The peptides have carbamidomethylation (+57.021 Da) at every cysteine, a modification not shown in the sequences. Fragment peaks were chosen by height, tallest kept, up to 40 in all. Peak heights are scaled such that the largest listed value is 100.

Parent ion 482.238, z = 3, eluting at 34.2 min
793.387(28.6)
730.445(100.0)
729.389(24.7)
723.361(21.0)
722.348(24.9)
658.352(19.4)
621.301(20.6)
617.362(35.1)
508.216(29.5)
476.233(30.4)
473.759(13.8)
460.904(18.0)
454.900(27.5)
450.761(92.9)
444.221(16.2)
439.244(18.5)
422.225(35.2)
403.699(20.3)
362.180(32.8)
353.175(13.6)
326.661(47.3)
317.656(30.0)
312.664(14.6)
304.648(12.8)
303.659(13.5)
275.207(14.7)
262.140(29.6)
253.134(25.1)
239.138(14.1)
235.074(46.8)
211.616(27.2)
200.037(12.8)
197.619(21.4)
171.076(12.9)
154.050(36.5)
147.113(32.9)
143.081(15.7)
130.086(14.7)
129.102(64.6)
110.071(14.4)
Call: RAGHTEATIDM(ox)AR
P(correct): 99%
Modified residues: oxidation on M11
Monoisotopic mass: 1443.6889 Da
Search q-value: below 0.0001
Matched peaks: b6++ at 326.66, b4+ at 422.23, b7++ at 362.18, prec-H2O+++ at 476.23, b6-H2O++ at 317.66, b5++ at 262.14, y4+ at 508.22, y7+ at 793.39, b4++ at 211.62, b5-H2O++ at 253.13, y6+ at 722.35, y7-CH4SO+ at 729.39, y5+ at 621.30, b8-H2O++ at 403.70, y6-CH4SO+ at 658.35, prec-CH4SO+++ at 460.90, y4-CH4SO+ at 444.22, imm. H at 110.07, b7-H2O++ at 353.18

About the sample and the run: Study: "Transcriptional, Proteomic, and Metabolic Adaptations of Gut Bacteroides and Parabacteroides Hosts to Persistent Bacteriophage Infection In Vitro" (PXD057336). Cleavage enzyme: trypsin. Tandem mass spectra were obtained on Orbitrap Exploris 480 by means of HCD fragmentation.